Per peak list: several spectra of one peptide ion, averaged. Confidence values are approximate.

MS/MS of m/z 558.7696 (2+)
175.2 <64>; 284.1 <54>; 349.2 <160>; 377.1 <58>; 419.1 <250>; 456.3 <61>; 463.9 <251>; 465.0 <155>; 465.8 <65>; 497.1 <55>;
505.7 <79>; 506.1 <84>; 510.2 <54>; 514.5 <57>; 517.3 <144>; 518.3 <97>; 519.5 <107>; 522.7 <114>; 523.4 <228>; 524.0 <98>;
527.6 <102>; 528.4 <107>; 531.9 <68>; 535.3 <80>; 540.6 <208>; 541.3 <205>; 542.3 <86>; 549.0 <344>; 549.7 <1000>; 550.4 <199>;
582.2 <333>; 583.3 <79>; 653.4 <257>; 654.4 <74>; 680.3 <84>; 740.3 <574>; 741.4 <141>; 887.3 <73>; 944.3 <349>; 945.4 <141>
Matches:
* ATGFSAYGQSK (near certain, 99%)
Mods: none
Molecular formula: C49H73N13O17
Calculated monoisotopic mass: 1115.5247 Da
Share of listed intensity explained: 50%
Cleavages seen: 6 of 10
Labelled peaks:
175.2 <64> <?>; 284.1 <54> <?>; 349.2 <160> <?>; 377.1 <58> <b4>; 419.1 <250> <y4>; 456.3 <61> <?>; 463.9 <251> <?>; 465.0 <155> <?>; 465.8 <65> <?>; 497.1 <55> <?>;
505.7 <79> <?>; 506.1 <84> <?>; 510.2 <54> <?>; 514.5 <57> <?>; 517.3 <144> <?>; 518.3 <97> <?>; 519.5 <107> <?>; 522.7 <114> <?>; 523.4 <228> <y10++>; 524.0 <98> <?>;
527.6 <102> <?>; 528.4 <107> <?>; 531.9 <68> <?>; 535.3 <80> <b6>; 540.6 <208> <?>; 541.3 <205> <?>; 542.3 <86> <?>; 549.0 <344> <?>; 549.7 <1000> <parent-H2O++>; 550.4 <199> <?>;
582.2 <333> <y5>; 583.3 <79> <y5 isotope>; 653.4 <257> <?>; 654.4 <74> <?>; 680.3 <84> <b7-H2O>; 740.3 <574> <y7>; 741.4 <141> <y7 isotope>; 887.3 <73> <y8>; 944.3 <349> <y9>; 945.4 <141> <y9 isotope>

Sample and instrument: Sampled organism(s): Schizosaccharomyces pombe. Which fragmentation method? CID. Fragment m/z values are accurate only to about 0.5.